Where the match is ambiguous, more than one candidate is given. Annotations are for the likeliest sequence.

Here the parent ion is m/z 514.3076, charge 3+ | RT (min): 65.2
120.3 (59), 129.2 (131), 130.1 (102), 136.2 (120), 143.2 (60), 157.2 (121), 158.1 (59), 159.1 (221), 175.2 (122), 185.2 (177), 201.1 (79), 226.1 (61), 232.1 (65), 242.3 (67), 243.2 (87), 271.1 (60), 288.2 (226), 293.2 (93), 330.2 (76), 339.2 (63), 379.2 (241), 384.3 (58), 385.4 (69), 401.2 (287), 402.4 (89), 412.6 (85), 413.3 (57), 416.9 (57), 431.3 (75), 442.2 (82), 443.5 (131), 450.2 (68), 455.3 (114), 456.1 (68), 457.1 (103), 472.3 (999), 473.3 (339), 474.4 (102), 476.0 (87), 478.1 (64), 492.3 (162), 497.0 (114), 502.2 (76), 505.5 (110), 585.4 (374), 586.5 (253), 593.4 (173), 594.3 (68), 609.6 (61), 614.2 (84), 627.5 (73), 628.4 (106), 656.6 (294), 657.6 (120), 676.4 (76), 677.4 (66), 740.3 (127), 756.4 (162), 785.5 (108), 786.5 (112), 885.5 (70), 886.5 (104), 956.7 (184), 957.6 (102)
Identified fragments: 175.2: y1 +R, 288.2: y2 +I, 401.2: y3 +L, 472.3: y4 +A, 585.4: y5 +I, 293.2: y5²⁺, 656.6: y6 +A, 785.5: y7 +E, 243.2: b2 +NK, 455.3: b4 +VI, 756.4: b7 +TAE, 885.5: b8 +E, 443.5: b8²⁺, 956.7: b9 +A, 157.2: y1-H2O, 226.1: b2-NH3, 402.4: y3+i, 473.3: y4+i, 657.6: y6+i, 957.6: b9+i
Possible peptides:
#1 NKVITAEEAIALIR [98%]
Mods: none
Molecular formula: C68H121N19O21
Monoisotopic mass: 1539.8984 Da
Error: +1.6 ppm
Share of listed intensity explained: 49%
Backbone bonds with an ion: 9 of 13
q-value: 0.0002
Neutral mass: 1539.901 Da

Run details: The sample was prepared from Methylorubrum extorquens PA1. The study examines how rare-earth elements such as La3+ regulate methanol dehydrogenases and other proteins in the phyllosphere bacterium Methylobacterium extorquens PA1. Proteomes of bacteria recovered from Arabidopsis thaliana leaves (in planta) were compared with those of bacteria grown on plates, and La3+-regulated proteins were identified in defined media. Experimental condition: strain: PA1; material: bacterial cells. Cleaved with trypsin. Acquired on Orbitrap Fusion with HCD. Low-resolution MS/MS; allow 0.5 m/z on fragment masses.